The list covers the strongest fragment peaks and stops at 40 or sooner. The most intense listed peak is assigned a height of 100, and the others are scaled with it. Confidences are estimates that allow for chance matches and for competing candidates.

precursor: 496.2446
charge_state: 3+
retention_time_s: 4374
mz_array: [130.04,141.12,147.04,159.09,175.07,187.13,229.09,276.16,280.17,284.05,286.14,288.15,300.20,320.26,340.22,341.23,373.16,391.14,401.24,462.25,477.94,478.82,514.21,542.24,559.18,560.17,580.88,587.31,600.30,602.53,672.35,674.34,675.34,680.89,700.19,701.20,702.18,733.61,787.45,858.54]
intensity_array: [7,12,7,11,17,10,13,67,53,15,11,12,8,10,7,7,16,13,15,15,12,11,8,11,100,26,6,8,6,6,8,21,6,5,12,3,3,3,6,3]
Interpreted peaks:
175.07 y1
276.16 y2
391.14 y3
462.25 y4
559.18 y5
280.17 y5^2
674.34 y6
787.45 y7
300.20 b2
587.31 b5
700.19 b6
373.16 y3-18
542.24 y5-17
159.09 imm W
560.17 y5 iso1
675.34 y6 iso1
701.20 b6 iso1
Peptide call: LWDDGIIDPADTR (firm, 99%)
Chemical formula: C65H99N17O23
Matched intensity: 67%
Measured neutral mass: 1485.712 Da

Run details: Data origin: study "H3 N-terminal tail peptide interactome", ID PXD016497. The sample comes from Xenopus laevis. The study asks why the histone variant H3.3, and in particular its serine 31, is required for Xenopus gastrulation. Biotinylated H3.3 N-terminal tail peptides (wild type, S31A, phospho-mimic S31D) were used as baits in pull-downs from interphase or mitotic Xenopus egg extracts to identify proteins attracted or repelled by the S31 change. Experimental condition: material: egg extract; extract: biotinylated H3.3 N-terminal tail peptide pull-down, streptavidin beads. Cleavage enzyme: trypsin. Data were collected with HCD fragmentation on Orbitrap Fusion. Fragment tolerance: 0.5 m/z.